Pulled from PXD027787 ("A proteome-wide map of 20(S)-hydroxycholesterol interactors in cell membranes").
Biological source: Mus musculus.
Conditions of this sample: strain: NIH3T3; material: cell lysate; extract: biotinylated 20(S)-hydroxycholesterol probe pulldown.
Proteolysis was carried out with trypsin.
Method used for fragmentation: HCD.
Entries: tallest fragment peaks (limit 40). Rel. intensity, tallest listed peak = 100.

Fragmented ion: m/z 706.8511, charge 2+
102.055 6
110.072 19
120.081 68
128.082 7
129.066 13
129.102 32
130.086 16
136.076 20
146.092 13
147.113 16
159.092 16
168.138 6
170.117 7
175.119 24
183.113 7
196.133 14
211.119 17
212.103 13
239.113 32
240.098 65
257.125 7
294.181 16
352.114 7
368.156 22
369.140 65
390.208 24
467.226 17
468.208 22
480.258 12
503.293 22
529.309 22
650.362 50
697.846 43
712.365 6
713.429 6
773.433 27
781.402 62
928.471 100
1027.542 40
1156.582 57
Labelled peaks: 175.119 [y1 +R], 390.208 [y3 +TN], 503.293 [y4 +L], 650.362 [y5 +F], 781.402 [y6 +M], 928.471 [y7 +F], 1027.542 [y8 +V], 1156.582 [y9 +E], 257.125 [b2 +QQ], 239.113 [b2-H2O], 240.098 [b2-NH3], 368.156 [b3-H2O], 369.140 [b3-NH3], 467.226 [b4-H2O], 468.208 [b4-NH3], 697.846 [parent-H2O++], 102.055 [E immonium], 120.081 [F immonium]
Top candidate: QQEVFMFLTNR
Certainty: confident, 99%
PTMs: none
Backbone bonds with an ion: 8 of 10
Measured neutral mass: 1411.688 Da
Residues whose order the peaks leave open: T9-N10